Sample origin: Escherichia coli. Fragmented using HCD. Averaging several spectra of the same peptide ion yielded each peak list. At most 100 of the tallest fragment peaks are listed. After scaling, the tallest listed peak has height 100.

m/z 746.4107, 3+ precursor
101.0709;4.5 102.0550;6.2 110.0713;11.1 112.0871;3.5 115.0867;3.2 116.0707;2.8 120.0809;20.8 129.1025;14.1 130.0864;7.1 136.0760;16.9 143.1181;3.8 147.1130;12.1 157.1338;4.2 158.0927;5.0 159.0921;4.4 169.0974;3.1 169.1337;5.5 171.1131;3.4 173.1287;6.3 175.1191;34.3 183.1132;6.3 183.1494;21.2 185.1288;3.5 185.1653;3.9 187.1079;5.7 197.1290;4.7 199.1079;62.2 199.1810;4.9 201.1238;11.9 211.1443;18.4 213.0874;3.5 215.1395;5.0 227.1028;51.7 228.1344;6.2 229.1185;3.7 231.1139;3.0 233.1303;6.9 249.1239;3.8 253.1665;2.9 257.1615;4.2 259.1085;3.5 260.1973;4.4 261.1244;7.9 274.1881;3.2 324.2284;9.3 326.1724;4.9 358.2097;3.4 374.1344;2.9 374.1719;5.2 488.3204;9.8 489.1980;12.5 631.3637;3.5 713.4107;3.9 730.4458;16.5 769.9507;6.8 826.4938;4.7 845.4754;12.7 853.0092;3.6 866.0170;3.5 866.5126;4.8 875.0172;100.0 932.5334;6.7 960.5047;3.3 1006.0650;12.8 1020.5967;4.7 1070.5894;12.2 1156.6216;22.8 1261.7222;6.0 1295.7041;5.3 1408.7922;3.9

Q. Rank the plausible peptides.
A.
1) PEFDPILLRPVDDLELTVR - very high, 99%

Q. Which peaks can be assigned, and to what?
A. y1 (175.1191); y2 (274.1881); y4 (488.3204); y6 (730.4458); y7 (845.4754); y8 (960.5047); y10 (1156.6216); y12^2 (713.4107); y13^2 (769.9507); y14^2 (826.4938); y15^2 (875.0172); y16^2 (932.5334); y17^2 (1006.0650); y18^2 (1070.5894); b2 (227.1028); b3 (374.1719); b4 (489.1980); y1-NH3 (158.0927); y2-NH3 (257.1615); y3-NH3 (358.2097); y11-NH3 (1295.7041); y12-NH3 (1408.7922); y15-H2O^2 (866.0170); y15-NH3^2 (866.5126); a2 (199.1079); int. PV-CO (169.1337); int. TV-CO (173.1287); int. TV-H2O (183.1132); int. PI-CO (183.1494); int. PV (197.1290); int. TV (201.1238); int. PI (211.1443); int. DP (213.0874); int. LT (215.1395); int. DL (229.1185); int. PIL (324.2284); int. DPI (326.1724); imm(E) (102.0550); imm(R-NH3) (112.0871); imm(F) (120.0809)

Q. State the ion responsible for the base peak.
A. mz=875.0172; ion=y15^2; description=the last 15 residues (PILLRPVDDLELTVR), charge 2+

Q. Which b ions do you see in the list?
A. b2, b3 and b4.